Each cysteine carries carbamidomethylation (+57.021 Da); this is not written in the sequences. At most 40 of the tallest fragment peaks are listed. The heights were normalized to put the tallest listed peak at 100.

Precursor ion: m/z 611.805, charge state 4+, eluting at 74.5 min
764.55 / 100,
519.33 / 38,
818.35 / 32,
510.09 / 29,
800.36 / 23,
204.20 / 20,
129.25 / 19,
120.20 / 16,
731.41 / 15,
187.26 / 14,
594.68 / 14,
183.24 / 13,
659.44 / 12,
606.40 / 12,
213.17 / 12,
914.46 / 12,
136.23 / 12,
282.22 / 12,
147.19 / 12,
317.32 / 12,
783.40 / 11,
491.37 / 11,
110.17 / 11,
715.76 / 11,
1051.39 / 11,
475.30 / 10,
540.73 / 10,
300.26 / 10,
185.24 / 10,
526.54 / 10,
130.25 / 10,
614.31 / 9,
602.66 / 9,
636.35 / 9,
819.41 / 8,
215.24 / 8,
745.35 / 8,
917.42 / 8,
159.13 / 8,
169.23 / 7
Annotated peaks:
- 147.19: y1 +K
- 204.20: y2 +G
- 317.32: y3 +L
- 159.13: y3 2+
- 636.35: y6 +GMM
- 783.40: y7 +F
- 914.46: y8 +M
- 1051.39: y9 +H
- 526.54: y9 2+
- 659.44: y11 2+ +EH
- 715.76: y12 2+ +L
- 764.55: y13 2+ +P
- 510.09: y13 3+
- 129.25: b3 2+ +KAG
- 519.33: b5 +YV
- 731.41: b7 +PD
- 818.35: b8 +S
- 917.42: b9 +V
- 300.26: y3-NH3
- 800.36: b8-H2O
- 491.37: a5
- 110.17: immonium H
- 120.20: immonium F
- 136.23: immonium Y
- 819.41: b8 isotope
Peptide call: KAGYVPDSVPLEHHMFGMMLGK
Posterior probability: 99%
Calculated mass: 2443.1851 Da; Matched intensity: 74%; Backbone bonds with an ion: 14 of 21; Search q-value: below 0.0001; Order not fixed by the main ion series: K1-G3, Y4-V5, P6-D7, E12-H13, G17-M19

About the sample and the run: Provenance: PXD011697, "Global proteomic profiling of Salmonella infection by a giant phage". Organism(s): Salmonella phage SPN3US. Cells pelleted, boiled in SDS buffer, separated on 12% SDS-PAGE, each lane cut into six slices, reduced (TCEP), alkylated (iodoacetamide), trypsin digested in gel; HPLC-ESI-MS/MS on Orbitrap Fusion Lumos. Experimental condition: material: cells; medium: M9CA medium with glucose. Protease: trypsin. The instrument was Orbitrap Fusion Lumos. Fragment m/z values are accurate only to about 0.5.